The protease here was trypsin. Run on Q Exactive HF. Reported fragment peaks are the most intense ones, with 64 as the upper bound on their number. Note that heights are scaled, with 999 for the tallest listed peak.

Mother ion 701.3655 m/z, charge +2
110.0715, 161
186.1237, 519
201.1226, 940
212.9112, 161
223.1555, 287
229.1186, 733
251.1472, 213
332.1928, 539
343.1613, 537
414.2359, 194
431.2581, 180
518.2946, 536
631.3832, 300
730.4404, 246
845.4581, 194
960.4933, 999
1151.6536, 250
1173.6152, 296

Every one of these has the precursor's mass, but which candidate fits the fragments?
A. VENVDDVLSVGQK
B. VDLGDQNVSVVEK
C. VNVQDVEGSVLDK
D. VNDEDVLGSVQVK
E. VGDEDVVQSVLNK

The answer is A, VENVDDVLSVGQK.

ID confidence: 99%
Peak identities:
  960.4933 y9
  201.1226 a2
  229.1186 b2
  332.1928 y3
  343.1613 b3
  518.2946 y5
  631.3832 y6
  1173.6152 y11
  730.4404 y7
  414.2359 y4-17
  845.4581 y8
  431.2581 y4